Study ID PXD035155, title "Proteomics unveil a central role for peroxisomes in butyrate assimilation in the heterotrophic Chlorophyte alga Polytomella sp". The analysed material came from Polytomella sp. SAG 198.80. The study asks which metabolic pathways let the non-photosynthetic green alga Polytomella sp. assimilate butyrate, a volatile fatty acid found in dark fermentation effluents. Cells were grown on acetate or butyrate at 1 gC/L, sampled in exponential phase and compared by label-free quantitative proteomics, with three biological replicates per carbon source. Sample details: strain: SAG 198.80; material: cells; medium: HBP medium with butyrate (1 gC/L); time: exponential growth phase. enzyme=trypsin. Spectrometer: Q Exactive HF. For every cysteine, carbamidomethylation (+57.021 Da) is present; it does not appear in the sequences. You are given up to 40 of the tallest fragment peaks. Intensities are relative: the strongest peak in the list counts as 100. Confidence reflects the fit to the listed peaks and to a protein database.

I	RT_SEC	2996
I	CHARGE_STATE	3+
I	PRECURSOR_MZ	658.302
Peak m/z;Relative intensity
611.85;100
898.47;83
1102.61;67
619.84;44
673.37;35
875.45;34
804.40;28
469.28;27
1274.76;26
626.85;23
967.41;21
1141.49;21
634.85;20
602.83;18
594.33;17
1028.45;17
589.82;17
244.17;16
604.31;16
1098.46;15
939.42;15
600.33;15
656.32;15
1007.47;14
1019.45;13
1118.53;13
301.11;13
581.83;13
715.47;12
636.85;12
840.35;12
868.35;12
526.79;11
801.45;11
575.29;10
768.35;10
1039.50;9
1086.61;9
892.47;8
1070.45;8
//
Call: AADLDVCTVMAMGFPQPK and a sodium ion in place of a proton (+21.982 Da), position not fixed by the fragments, probability 0.40 / something unlisted, probability 0.60
Observed mass: 1971.884 Da
Peak assignments:
- 244.17: y_2
- 469.28: y_4
- 673.37: y_6
- 804.40: y_7
- 840.35: a_8
- 868.35: b_8
- 875.45: y_8
- 939.42: a_9
- 967.41: b_9
- 1070.45: a_10
- 1098.46: b_10